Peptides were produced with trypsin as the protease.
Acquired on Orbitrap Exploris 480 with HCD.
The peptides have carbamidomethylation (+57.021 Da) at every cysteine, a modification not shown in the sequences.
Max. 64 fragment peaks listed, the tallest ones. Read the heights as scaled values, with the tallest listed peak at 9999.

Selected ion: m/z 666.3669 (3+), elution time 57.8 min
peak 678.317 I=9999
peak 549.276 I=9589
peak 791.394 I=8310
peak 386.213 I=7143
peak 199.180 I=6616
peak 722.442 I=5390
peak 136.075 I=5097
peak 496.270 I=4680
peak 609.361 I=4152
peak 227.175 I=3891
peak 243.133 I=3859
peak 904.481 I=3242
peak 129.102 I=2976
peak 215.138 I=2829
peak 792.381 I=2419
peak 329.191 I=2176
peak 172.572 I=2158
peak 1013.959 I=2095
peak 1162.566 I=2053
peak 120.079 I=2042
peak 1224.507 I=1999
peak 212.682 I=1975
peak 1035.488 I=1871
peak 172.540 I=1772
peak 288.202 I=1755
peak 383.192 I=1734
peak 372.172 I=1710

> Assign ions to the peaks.
136.075: Imm-Y, 199.180: a2, 215.138: int(LE-CO), 227.175: b2, 243.133: int(LE), 329.191: y3, 372.172: int(LEE), 383.192: int(IDGP), 386.213: y4, 496.270: b5, 549.276: y5, 609.361: b6, 678.317: y6, 722.442: b7, 791.394: y7, 904.481: y8, 1162.566: y10

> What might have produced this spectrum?
IIDGPIILEELLEYGGPR, secure

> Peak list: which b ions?
b2, b5, b6 and b7.

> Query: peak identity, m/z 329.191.
It is y3 at m/z 329.191: the last 3 residues (GPR), charge 1+.